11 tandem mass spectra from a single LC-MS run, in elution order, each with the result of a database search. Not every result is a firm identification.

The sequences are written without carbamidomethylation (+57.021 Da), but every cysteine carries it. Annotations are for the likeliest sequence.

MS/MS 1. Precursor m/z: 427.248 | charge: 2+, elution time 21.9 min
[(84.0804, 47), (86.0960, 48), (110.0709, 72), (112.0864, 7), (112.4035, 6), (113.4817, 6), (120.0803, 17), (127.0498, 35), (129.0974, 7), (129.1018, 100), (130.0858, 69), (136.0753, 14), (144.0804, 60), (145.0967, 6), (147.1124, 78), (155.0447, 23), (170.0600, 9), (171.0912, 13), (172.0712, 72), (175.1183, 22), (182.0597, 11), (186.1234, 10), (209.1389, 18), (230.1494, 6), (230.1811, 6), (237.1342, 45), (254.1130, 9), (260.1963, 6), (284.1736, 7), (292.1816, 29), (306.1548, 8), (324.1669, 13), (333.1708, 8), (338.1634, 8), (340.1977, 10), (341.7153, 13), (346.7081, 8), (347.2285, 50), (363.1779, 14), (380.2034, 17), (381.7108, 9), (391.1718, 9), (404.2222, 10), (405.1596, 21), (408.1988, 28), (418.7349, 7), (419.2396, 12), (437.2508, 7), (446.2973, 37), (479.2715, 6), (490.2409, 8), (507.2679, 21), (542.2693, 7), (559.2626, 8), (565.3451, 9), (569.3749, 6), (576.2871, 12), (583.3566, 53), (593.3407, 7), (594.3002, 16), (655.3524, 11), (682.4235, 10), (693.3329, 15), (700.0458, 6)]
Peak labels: 147.11 (y1); 260.20 (y2); 347.23 (y3); 446.30 (y4); 583.36 (y5); 292.18 (y5^2); 682.42 (y6); 341.72 (y6^2); 172.07 (b2); 408.20 (b4); 507.27 (b5); 594.30 (b6); 129.10 (y1-H2O); 130.09 (y1-NH3); 565.35 (y5-H2O); 155.04 (b2-NH3); 254.11 (b3-NH3); 391.17 (b4-NH3); 490.24 (b5-NH3); 576.29 (b6-H2O); 380.20 (a4); 479.27 (a5); 418.73 (p-NH3^2); 209.14 (VH-CO internal); 237.13 (VH internal); 306.15 (HVS-H2O internal); 324.17 (HVS internal); 437.25 (HVSL internal); 84.08 (K-NH3 immonium); 86.10 (L/I immonium); 110.07 (H immonium)
Interpretation: GNVHVSLK
Estimated probability: 99%
PTMs: none
Calculated mass: 852.4818 Da
Explained intensity: 70%
Backbone bonds with an ion: 6 of 7
Stretches of unproven order: G1-N2

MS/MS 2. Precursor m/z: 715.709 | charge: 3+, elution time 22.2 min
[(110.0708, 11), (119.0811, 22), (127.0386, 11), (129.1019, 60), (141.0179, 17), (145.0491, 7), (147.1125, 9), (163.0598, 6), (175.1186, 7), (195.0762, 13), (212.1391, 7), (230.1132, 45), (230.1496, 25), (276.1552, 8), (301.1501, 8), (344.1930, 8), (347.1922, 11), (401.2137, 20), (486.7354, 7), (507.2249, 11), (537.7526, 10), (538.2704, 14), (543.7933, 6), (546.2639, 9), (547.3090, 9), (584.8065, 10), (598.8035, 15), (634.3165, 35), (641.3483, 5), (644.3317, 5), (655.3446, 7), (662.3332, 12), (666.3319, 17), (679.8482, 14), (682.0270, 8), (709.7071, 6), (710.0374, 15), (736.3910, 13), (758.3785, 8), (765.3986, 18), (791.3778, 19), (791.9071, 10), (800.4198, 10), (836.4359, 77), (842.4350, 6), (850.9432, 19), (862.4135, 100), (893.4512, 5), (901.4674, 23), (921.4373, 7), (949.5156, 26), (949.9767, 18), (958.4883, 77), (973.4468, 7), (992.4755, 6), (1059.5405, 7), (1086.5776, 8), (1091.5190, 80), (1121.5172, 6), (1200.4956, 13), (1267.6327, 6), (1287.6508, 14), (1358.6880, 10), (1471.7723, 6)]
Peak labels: 175.12 (y1); 401.21 (y3); 538.27 (y4); 666.33 (y5); 765.40 (y6); 836.44 (y7); 949.52 (y8); 1086.58 (y9); 543.79 (y9^2); 1287.65 (y11); 644.33 (y11^2); 1358.69 (y12); 679.85 (y12^2); 1471.77 (y13); 736.39 (y13^2); 800.42 (y14^2); 850.94 (y15^2); 901.47 (y16^2); 958.49 (y17^2); 682.03 (y18^3); 230.15 (b2); 344.19 (b3); 1059.54 (b10); 598.80 (b11^2); 655.34 (b12^2); 791.91 (y14-NH3^2); 842.44 (y15-NH3^2); 949.98 (y17-NH3^2); 212.14 (b2-H2O); 709.71 (p-H2O^3); 710.04 (p-NH3^3); 230.11 (TQ internal); 110.07 (H immonium)
Interpretation: TKNTTQLASNHIAVQHPER
Estimated probability: 99%
PTMs: none
Calculated mass: 2144.1087 Da
Explained intensity: 52%
Backbone bonds with an ion: 16 of 18
Stretches of unproven order: S9-N10, P17-E18

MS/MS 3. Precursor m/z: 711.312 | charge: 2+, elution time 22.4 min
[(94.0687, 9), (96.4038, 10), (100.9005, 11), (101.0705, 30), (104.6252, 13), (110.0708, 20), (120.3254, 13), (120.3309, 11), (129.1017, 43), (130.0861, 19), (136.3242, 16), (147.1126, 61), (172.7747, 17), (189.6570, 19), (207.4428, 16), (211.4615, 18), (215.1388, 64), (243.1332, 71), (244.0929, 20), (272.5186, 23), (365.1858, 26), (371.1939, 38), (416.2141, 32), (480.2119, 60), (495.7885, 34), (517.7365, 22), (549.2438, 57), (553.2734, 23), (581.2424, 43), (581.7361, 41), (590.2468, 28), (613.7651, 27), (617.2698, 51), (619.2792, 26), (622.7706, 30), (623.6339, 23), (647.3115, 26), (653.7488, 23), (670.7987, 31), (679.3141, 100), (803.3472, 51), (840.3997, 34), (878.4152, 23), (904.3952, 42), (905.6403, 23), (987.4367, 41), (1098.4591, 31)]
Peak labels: 147.11 (y1); 365.19 (y3); 480.21 (y4); 617.27 (y5); 803.35 (y6); 904.40 (y7); 590.25 (y9^2); 243.13 (b2); 371.19 (b3); 619.28 (b5); 129.10 (y1-H2O); 130.09 (y1-NH3); 416.21 (y4-CH4SO); 553.27 (y5-CH4SO); 840.40 (y7-CH4SO); 987.44 (y8-CH4SO); 581.24 (y9-H2O^2); 581.74 (y9-NH3^2); 878.42 (b7-CH4SO); 215.14 (a2); 679.31 (p-CH4SO^2); 101.07 (Q immonium); 110.07 (H immonium)
Interpretation: LEQM(ox)TWHDAM(ox)K
Estimated probability: 99%
PTMs: oxidation on M4 and oxidation on M10
Calculated mass: 1420.6115 Da
Explained intensity: 65%
Backbone bonds with an ion: 8 of 10
Stretches of unproven order: L1-E2, A9-M10

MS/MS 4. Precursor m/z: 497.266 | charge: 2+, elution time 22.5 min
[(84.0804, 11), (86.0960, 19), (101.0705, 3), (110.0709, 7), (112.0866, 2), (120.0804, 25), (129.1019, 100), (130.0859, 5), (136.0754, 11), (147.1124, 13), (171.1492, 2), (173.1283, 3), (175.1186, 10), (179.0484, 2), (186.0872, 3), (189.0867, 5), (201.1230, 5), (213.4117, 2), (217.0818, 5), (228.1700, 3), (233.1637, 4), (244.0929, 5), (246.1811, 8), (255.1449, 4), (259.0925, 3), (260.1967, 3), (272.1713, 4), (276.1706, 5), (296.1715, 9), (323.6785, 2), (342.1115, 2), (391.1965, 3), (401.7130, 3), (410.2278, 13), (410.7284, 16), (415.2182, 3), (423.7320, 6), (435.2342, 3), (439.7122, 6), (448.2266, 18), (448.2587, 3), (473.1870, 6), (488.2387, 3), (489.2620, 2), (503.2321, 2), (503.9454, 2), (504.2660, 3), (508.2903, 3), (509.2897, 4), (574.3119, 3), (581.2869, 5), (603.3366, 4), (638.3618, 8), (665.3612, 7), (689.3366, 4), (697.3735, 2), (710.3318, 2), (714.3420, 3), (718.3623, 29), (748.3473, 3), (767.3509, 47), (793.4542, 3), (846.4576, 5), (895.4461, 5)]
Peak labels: 147.11 (y1); 246.18 (y2); 504.27 (y4); 603.34 (y5); 718.36 (y6); 846.46 (y7); 423.73 (y7^2); 276.17 (b2); 391.20 (b3); 748.35 (b6); 129.10 (y1-H2O); 130.09 (y1-NH3); 228.17 (y2-H2O); 415.22 (y7-NH3^2); 473.19 (DVEE internal); 84.08 (K-NH3 immonium); 120.08 (F immonium)
Interpretation: FKDVEEVK
Estimated probability: 99%
PTMs: none
Calculated mass: 992.5179 Da
Explained intensity: 45%
Backbone bonds with an ion: 6 of 7
Stretches of unproven order: none

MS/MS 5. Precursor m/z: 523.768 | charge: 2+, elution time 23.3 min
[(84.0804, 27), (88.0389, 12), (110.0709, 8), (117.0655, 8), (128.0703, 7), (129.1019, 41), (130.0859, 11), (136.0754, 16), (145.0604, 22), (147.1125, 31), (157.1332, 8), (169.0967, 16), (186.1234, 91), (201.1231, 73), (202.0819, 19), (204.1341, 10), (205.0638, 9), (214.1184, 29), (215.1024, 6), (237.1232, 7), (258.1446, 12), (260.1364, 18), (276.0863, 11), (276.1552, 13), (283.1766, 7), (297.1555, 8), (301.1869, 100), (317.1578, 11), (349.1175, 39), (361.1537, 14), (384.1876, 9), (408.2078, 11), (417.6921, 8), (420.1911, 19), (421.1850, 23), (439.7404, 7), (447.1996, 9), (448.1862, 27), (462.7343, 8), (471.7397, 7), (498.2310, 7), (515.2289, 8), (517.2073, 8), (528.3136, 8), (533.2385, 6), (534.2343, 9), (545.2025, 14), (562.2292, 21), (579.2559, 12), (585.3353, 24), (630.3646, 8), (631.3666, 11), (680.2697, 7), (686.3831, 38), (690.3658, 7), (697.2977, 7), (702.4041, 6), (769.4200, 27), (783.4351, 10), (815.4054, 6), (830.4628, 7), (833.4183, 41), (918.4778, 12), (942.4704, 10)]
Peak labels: 147.11 (y1); 204.13 (y2); 301.19 (y3); 528.31 (y6); 585.34 (y7); 686.38 (y8); 833.42 (y9); 214.12 (b2); 361.15 (b3); 129.10 (y1-H2O); 130.09 (y1-NH3); 283.18 (y3-H2O); 769.42 (y9-CH4SO); 815.41 (y9-H2O); 408.21 (y9-H2O^2); 297.16 (b3-CH4SO); 186.12 (a2); 84.08 (K-NH3 immonium)
Interpretation: NVM(ox)TGGGLPGK
Estimated probability: 99%
PTMs: oxidation on M3
Calculated mass: 1045.5226 Da
Explained intensity: 47%
Backbone bonds with an ion: 7 of 10
Stretches of unproven order: N1-V2, G6-L8

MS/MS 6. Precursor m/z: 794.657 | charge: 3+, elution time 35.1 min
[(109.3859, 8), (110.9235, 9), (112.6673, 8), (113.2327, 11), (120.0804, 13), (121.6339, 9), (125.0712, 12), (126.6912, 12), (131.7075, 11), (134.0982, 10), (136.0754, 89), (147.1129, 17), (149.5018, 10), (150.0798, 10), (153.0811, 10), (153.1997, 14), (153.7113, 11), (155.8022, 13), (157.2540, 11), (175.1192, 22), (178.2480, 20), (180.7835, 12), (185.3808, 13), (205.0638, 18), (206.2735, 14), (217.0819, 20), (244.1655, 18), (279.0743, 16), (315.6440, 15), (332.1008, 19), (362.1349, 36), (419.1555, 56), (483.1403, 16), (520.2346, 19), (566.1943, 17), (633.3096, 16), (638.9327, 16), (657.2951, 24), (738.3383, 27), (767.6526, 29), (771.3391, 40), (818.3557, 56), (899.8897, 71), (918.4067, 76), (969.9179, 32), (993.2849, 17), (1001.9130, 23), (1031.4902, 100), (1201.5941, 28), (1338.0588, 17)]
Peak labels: 175.12 (y1); 520.23 (y4); 657.30 (y5); 771.34 (y6); 918.41 (y7); 1031.49 (y8); 1201.59 (y10); 738.34 (y12^2); 818.36 (y13^2); 899.89 (y14^2); 1001.91 (y16^2); 217.08 (b2); 969.92 (y16-CH4SO^2); 362.13 (b3-H2O); 419.16 (b4-H2O); 566.19 (b5-H2O); 205.06 (GM(ox) internal); 332.10 (CNG internal); 120.08 (F immonium); 136.08 (Y immonium)
Interpretation: ESYGM(ox)YCCNGILFNHESER
Estimated probability: 99%
PTMs: oxidation on M5
Calculated mass: 2380.9511 Da
Explained intensity: 66%
Backbone bonds with an ion: 12 of 18
Stretches of unproven order: E1-S2, G4-M5, C8-N9, G10-I11, E16-E18

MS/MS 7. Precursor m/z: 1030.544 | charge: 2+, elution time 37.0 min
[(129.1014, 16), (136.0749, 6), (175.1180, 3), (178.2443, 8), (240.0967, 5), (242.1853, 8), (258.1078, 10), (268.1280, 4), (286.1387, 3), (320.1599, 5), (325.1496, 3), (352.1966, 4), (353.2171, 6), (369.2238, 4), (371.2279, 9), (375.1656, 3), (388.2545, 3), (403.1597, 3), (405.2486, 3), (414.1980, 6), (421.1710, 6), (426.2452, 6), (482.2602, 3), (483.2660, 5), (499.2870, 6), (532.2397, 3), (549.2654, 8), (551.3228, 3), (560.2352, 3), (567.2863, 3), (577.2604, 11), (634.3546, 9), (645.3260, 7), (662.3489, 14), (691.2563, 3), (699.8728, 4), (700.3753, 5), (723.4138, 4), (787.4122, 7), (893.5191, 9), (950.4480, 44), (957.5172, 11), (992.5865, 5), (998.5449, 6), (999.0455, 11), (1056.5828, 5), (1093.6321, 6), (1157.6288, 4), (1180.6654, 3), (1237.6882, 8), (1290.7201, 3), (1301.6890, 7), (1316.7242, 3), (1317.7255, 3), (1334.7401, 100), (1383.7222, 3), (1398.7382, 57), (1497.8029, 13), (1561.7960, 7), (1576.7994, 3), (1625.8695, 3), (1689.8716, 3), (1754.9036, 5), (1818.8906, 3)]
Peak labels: 175.12 (y1); 369.22 (y3); 426.25 (y4); 787.41 (y7); 957.52 (y9); 1056.58 (y10); 1157.63 (y11); 1301.69 (y13); 1398.74 (y14); 699.87 (y14^2); 1561.80 (y15); 1689.87 (y16); 1818.89 (y17); 242.19 (b2); 371.23 (b3); 499.29 (b4); 662.35 (b5); 352.20 (y3-NH3); 723.41 (y7-CH4SO); 893.52 (y9-CH4SO); 992.59 (y10-CH4SO); 1093.63 (y11-CH4SO); 1180.67 (y12-CH4SO); 1237.69 (y13-CH4SO); 1334.74 (y14-CH4SO); 1497.80 (y15-CH4SO); 1625.87 (y16-CH4SO); 1754.90 (y17-CH4SO); 353.22 (b3-H2O); 482.26 (b4-NH3); 645.33 (b5-NH3); 634.35 (a5); 998.54 (p-CH4SO^2); 403.16 (EQY-H2O internal); 421.17 (EQY internal); 549.27 (KEQY internal); 136.07 (Y immonium); 700.38 (y14^2 M+1); 999.05 (p-CH4SO^2 M+1)
Interpretation: LKEQYPGSTVGILTM(ox)GPPR
Estimated probability: 99%
PTMs: oxidation on M15
Calculated mass: 2059.0772 Da
Explained intensity: 71%
Backbone bonds with an ion: 12 of 18
Stretches of unproven order: L1-K2, G7-S8, G11-I12, L13-M15

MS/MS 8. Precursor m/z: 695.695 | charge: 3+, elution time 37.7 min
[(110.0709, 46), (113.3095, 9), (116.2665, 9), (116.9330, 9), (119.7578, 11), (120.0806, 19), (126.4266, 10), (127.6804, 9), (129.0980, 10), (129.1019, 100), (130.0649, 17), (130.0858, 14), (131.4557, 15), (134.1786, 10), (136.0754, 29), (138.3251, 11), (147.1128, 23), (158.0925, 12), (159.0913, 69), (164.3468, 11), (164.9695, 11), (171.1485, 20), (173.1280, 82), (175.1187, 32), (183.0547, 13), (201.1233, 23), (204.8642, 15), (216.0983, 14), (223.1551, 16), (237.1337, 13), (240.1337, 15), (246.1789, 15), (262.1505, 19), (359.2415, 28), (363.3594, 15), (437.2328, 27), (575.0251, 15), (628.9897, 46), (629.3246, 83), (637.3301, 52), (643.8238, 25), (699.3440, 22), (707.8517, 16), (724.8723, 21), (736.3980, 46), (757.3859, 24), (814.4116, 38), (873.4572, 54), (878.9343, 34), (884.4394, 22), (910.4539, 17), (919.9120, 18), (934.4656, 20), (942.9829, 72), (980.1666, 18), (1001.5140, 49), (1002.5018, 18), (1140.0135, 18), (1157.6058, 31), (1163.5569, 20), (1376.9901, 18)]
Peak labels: 175.12 (y1); 359.24 (y3); 637.33 (y5); 736.40 (y6); 873.46 (y7); 437.23 (y7^2); 1001.51 (y8); 1157.61 (y10); 643.82 (y11^2); 707.85 (y12^2); 757.39 (y13^2); 814.41 (y14^2); 878.93 (y15^2); 942.98 (y16^2); 628.99 (y16^3); 201.12 (b2); 724.87 (b13^2); 158.09 (y1-NH3); 699.34 (y12-NH3^2); 934.47 (y16-NH3^2); 910.45 (b8-H2O); 173.13 (a2); 237.13 (HV internal); 110.07 (H immonium); 136.08 (Y immonium); 629.32 (y16^3 M+1)
Interpretation: TVKENVQEGVQHVYDALR
Estimated probability: 99%
PTMs: none
Calculated mass: 2084.0651 Da
Explained intensity: 59%
Backbone bonds with an ion: 13 of 17
Stretches of unproven order: T1-V2, G9-V10, Y14-D15, A16-L17

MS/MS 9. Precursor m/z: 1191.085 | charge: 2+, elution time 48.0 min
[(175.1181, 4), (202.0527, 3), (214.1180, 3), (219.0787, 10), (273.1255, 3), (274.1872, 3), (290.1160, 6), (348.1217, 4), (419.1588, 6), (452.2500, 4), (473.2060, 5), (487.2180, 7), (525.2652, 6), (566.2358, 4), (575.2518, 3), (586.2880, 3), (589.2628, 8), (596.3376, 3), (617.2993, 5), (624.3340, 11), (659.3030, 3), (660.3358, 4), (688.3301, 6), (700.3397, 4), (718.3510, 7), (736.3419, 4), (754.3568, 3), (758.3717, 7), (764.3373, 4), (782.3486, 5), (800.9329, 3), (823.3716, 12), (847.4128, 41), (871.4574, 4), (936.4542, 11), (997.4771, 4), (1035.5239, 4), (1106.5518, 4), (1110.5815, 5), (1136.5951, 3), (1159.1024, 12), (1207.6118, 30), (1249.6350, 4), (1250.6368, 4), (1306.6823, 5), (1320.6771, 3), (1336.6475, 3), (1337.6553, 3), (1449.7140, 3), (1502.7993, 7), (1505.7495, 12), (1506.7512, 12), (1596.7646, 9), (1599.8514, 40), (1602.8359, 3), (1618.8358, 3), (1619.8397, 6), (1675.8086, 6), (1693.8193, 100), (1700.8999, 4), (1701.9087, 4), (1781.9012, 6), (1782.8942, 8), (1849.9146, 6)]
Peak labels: 175.12 (y1); 566.24 (y5); 736.34 (y7); 823.37 (y8); 936.45 (y9); 1035.52 (y10); 1106.55 (y11); 1207.61 (y12); 1336.65 (y13); 1596.76 (y15); 1693.82 (y16); 847.41 (y16^2); 1849.91 (y18); 219.08 (b2); 290.12 (b3); 419.16 (b4); 589.26 (b6); 688.33 (b7); 1675.81 (y16-H2O); 525.27 (b6-CH4SO); 624.33 (b7-CH4SO); 660.34 (a7); 348.12 (M(ox)AE internal); 487.22 (PPYE internal); 659.30 (PPYETA internal); 1337.66 (y13 M+1)
Interpretation: AM(ox)AELGVPPYETAVISGIGCSSR
Estimated probability: 90%
PTMs: oxidation on M2
Calculated mass: 2380.1403 Da
Explained intensity: 59%
Backbone bonds with an ion: 16 of 22
Stretches of unproven order: A1-M2, P9-Y10, G17-I18, G19-S22
Further peaks fit a co-eluting peptide: KGSM(ox)FNTPPVVPIYTAMENLR/2 at m/z 1191.10, with 782.35 (b7); 997.48 (y8); 1306.68 (y11); 1502.80 (y13); 1599.85 (y14); 1700.90 (y15)

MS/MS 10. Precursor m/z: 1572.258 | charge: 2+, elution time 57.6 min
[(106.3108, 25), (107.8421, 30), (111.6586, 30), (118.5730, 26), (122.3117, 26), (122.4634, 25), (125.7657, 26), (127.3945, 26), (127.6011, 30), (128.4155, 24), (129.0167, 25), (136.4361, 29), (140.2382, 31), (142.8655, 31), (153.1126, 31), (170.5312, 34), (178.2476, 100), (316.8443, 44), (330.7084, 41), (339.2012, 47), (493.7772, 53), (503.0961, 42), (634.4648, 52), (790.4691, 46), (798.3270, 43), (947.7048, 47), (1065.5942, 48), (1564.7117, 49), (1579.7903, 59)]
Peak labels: 790.47 (y8); 1065.59 (y10); 1579.79 (y15); 1564.71 (b13)
Interpretation: DKPLQGDFEYELEGEEQAFQTGLTALSK
Estimated probability: 60%

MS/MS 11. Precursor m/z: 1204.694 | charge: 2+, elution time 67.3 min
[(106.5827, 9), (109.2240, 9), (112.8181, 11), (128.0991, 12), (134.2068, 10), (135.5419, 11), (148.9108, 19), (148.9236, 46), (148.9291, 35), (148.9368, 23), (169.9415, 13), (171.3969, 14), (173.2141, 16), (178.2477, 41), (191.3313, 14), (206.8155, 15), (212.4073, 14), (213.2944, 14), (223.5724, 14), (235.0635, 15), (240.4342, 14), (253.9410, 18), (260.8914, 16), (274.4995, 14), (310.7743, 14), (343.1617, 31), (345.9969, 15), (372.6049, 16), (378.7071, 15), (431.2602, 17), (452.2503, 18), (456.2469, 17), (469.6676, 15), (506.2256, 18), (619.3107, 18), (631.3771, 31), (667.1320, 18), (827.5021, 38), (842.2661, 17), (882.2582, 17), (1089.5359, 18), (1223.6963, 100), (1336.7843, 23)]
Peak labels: 431.26 (y4); 631.38 (y6); 827.50 (y8); 1223.70 (y12); 1336.78 (y13); 619.31 (b5); 343.16 (LND internal); 456.25 (LLND internal)
Interpretation: YLLNDLLLNLPGLEPVSIGINK
Estimated probability: 90%
PTMs: none
Calculated mass: 2407.3726 Da
Explained intensity: 32%
Backbone bonds with an ion: 6 of 21
Stretches of unproven order: Y1-D5, L6-N9, P11-E14, P15-V16, S17-I18, G19-K22

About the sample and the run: Biological source: Prevotella intermedia ATCC 25611 = DSM 20706. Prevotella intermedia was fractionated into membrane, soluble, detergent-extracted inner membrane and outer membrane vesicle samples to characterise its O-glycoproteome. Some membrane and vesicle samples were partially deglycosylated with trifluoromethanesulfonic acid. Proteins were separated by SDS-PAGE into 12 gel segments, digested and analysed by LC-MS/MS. Recorded for this sample: strain: ATCC 25611. Proteolysis: trypsin. Instrument used: Orbitrap Fusion Lumos.